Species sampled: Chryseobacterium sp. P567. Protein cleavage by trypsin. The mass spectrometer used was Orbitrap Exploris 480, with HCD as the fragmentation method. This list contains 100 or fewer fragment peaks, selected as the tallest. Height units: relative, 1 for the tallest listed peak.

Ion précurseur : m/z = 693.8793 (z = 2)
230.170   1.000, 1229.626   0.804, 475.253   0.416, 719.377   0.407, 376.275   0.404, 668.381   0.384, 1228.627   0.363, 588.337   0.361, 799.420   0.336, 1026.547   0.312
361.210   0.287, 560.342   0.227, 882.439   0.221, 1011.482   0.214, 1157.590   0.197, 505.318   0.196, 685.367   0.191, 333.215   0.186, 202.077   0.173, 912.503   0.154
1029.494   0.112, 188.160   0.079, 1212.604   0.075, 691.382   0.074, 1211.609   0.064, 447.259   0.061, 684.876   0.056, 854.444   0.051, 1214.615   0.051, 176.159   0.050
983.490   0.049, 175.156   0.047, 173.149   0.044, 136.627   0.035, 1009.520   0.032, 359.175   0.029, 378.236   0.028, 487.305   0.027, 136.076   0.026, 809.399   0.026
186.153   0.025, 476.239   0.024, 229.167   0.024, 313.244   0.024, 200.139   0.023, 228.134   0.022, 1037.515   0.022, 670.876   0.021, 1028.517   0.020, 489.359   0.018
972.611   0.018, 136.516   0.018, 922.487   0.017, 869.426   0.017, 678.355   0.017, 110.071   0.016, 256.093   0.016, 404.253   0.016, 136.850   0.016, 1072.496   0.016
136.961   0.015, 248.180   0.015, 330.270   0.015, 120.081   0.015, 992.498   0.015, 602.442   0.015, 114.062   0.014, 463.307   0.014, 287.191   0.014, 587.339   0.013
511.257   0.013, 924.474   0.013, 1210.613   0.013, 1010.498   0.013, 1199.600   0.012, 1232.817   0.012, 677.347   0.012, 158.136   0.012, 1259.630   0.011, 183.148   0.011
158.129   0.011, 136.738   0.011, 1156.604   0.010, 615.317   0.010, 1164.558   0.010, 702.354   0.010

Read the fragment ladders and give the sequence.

Converting the precursor at m/z 693.8793 (2+) to neutral mass gives 1385.744 Da.

y-ion series, C-terminus onward, starting at 19.018 (water plus a proton):
y1 376.275: +357.257 = K(+229.16)
y2 505.318: +129.043 = E
y3 668.381: +163.063 = Y
y4 799.420: +131.039 = M
y5 912.503: +113.083 = L/I
y6 1026.547: +114.044 = N
From the end of the y ladder to the whole peptide (MH+): 360.20 = M with the terminal +229.16

The b ladder begins at 1.007 (a proton) and is read from the N-terminus:
b1 361.210: +360.203 = M with the terminal +229.16
b2 475.253: +114.043 = N
b3 588.337: +113.084 = L/I
b4 719.377: +131.040 = M
b5 882.439: +163.062 = Y
b6 1011.482: +129.043 = E
Gap between the last b ion and the whole peptide (MH+, less water): 357.26 = K(+229.16)

Peptide match (tmt)-MNLMYEK(tmt); calc. mass 1385.745 Da. Caveat: nothing in these steps tells L from I.

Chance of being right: 0.99
Peak identities: 136.08 (Y immonium), 200.14 (int(NL-28)), 228.13 (int(NL)), 230.17 (tag ion), 333.22 (a1), 359.18 (int(NLM)), 361.21 (b1), 376.28 (y1), 447.26 (a2), 475.25 (b2), 487.31 (y2-18), 505.32 (y2), 560.34 (a3), 588.34 (b3), 668.38 (y3), 684.88 (prec-18^2), 685.37 (prec-17^2), 691.38 (a4), 702.35 (b4-17), 719.38 (b4), 799.42 (y4), 854.44 (a5), 882.44 (b5), 912.50 (y5), 983.49 (a6), 1009.52 (y6-17), 1011.48 (b6), 1026.55 (y6)